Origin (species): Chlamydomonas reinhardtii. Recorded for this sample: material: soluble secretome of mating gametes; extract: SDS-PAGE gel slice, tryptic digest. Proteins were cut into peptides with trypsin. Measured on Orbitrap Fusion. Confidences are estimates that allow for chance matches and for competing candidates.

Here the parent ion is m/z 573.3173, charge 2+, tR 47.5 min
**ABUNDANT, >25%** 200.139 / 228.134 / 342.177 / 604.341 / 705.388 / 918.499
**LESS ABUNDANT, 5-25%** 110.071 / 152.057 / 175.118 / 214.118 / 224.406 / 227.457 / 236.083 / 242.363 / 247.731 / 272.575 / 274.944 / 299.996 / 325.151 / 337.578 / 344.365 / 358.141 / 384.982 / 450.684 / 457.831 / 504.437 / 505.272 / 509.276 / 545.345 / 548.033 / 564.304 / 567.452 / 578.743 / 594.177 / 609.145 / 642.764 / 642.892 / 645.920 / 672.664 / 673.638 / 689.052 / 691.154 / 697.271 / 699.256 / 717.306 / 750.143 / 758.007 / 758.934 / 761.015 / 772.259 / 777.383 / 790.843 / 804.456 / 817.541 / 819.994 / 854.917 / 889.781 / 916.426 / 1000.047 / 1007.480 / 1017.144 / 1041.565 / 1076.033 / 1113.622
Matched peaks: y1 +R = 175.118, y4 +QTT = 505.272, y5 +V = 604.341, y6 +T = 705.388, y7 +V = 804.456, y8 +N = 918.499, b2 +NL = 228.134, b3 +N = 342.177, b3-NH3 = 325.151, a2 = 200.139, int(NV) = 214.118
Match: NLNVTVQTTR (0.99)
Mass error: +0.0 ppm | Explained intensity: 45% | Backbone bonds with an ion: 6 of 9 | Protein's organism: Chlamydomonas reinhardtii | Precursor neutral mass: 1144.620 Da | Stretches of unproven order: N1-L2, Q7-T9